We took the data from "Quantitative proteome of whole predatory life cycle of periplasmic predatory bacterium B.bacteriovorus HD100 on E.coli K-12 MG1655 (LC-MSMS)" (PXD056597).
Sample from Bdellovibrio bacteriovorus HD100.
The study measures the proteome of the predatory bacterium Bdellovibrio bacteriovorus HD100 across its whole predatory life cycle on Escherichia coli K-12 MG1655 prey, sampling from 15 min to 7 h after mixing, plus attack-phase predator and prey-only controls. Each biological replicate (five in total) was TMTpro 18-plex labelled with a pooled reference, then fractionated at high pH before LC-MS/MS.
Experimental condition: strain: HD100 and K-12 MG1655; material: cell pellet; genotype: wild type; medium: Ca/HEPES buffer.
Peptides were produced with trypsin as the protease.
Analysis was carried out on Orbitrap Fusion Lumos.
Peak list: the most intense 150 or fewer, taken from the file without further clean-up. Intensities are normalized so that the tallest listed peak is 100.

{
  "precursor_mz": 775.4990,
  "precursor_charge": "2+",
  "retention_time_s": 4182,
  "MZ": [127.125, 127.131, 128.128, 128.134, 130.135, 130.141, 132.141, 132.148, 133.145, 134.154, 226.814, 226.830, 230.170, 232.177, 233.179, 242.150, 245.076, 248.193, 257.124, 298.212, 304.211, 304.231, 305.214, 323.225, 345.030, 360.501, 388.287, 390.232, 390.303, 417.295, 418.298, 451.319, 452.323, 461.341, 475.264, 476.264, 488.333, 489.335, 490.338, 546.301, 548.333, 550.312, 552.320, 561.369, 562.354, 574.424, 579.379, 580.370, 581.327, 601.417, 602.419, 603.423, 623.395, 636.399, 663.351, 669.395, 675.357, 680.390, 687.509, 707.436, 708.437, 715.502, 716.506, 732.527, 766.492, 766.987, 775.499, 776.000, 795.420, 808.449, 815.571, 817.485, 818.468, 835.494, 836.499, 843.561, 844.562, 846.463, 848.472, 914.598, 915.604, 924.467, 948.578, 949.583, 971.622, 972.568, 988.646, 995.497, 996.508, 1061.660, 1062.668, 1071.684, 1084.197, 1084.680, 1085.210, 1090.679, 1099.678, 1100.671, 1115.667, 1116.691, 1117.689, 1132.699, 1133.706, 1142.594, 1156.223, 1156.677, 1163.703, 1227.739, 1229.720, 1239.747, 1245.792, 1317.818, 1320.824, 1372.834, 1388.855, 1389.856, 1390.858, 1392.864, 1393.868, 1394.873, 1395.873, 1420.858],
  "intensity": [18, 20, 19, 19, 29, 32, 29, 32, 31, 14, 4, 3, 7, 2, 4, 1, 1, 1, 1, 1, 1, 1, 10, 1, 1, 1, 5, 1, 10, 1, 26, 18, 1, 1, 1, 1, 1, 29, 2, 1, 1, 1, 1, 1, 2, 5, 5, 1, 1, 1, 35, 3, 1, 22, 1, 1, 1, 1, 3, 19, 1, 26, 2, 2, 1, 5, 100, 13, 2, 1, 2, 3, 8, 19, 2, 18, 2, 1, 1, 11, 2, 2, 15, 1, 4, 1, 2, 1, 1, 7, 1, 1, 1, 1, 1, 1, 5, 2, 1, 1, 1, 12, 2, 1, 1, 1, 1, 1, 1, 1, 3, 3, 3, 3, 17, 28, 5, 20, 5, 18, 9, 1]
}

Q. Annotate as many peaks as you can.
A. 127.125 tag reporter | 127.131 tag reporter | 128.128 tag reporter | 128.134 tag reporter | 130.135 tag reporter | 130.141 tag reporter | 132.141 tag reporter | 132.148 tag reporter | 133.145 tag reporter | 134.154 tag reporter | 242.150 int. IQ | 257.124 int. QAG | 298.212 int. ALI | 305.214 cleaved tag | 390.303 a1 | 418.298 b1 | 451.319 y1 | 452.323 y1 isotope | 461.341 a2 | 489.335 b2 | 490.338 b2 isotope | 561.369 y2-H2O | 562.354 y2-NH3 | 574.424 a3 | 579.379 y2 | 602.419 b3 | 603.423 b3 isotope | 636.399 y3 | 687.509 a4 | 707.436 y4 | 708.437 y4 isotope | 715.502 b4 | 716.506 b4 isotope | 766.492 precursor-H2O(2+) | 766.987 precursor-NH3(2+) | 775.499 precursor(2+) | 776.000 precursor(2+) isotope | 815.571 a5 | 818.468 y5-NH3 | 835.494 y5 | 836.499 y5 isotope | 843.561 b5 | 844.562 b5 isotope | 914.598 b6 | 915.604 b6 isotope | 948.578 y6 | 949.583 y6 isotope | 971.622 b7 | 1061.660 y7 | 1062.668 y7 isotope | 1071.684 a8 | 1099.678 b8 | 1115.667 y8-NH3 | 1132.699 y8 | 1133.706 y8 isotope

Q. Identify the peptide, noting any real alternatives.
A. {"(tmtpro)-LALIQAGQK(tmtpro)": 0.99}

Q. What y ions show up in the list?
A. y1, y2, y3, y4, y5, y6, y7 and y8.